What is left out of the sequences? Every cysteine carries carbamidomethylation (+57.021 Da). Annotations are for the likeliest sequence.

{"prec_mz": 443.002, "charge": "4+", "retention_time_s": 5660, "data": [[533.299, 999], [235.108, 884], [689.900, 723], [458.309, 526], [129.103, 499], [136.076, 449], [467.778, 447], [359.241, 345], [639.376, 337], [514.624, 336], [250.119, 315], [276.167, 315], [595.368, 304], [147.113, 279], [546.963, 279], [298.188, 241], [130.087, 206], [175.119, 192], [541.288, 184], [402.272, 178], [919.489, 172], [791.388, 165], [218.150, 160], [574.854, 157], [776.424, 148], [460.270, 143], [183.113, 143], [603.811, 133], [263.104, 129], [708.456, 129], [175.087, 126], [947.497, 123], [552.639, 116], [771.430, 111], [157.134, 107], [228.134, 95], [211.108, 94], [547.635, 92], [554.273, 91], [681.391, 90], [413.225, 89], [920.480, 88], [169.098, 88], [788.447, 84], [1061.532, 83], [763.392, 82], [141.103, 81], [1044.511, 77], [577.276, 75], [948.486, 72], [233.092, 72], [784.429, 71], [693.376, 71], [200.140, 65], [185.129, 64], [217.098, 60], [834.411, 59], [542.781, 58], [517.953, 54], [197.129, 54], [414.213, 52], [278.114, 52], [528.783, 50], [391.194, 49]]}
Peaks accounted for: y12 2+ (689.900) | y4 (458.309) | imm. Y (136.076) | y3 (359.241) | y11 2+ (639.376) | y13 3+ (514.624) | y5 (595.368) | y5 2+ (298.188) | y1 (175.119) | y10 2+ (574.854) | y12 3+ (460.270) | y6 (708.456) | y14 3+ (552.639) | y13 2+ (771.430) | b2 (228.134) | b2-NH3 (211.108) | y12-NH3 2+ (681.391) | b9 (1061.532) | b9-NH3 (1044.511) | a2 (200.140) | b3 (391.194)
Hits:
1. INYTENRAVLHVALR [high]
Order not shown by the fragments: N6-V9, A13-L14

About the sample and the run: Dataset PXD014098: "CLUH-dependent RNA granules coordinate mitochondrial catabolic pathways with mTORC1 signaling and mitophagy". Sample source (organism): Mus musculus. The peptides result from digestion with trypsin. Which instrument and fragmentation? Q Exactive and HCD.